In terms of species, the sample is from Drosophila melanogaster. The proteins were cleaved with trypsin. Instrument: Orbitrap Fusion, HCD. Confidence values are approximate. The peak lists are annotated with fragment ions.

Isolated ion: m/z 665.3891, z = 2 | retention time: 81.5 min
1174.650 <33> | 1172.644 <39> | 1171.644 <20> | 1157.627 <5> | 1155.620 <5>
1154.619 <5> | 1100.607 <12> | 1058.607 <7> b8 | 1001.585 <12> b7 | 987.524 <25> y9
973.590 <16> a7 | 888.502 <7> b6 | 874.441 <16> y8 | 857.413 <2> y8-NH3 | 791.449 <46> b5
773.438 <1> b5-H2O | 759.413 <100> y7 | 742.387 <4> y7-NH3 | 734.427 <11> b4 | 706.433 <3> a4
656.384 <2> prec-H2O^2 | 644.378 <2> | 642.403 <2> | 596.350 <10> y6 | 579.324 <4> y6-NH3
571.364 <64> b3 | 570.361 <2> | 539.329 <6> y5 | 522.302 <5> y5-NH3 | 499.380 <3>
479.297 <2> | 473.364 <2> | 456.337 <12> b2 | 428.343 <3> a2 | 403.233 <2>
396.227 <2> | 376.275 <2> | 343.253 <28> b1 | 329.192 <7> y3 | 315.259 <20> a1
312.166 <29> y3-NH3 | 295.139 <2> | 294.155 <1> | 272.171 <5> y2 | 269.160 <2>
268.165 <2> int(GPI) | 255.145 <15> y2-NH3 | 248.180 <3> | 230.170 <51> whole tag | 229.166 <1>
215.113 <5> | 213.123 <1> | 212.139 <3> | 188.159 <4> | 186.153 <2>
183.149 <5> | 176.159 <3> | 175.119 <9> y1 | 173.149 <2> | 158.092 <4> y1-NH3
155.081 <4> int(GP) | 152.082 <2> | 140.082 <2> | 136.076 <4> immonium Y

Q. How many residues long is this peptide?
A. 10 residues in total.

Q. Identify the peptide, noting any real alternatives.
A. [+229.1629]-LLDYGPIGPR
Estimated probability: 99%

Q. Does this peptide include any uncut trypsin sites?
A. Missed cleavages: none.

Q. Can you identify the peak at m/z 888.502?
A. Ion: b6. m/z: 888.502. Corresponds to the first 6 residues (LLDYGP), charge 1+.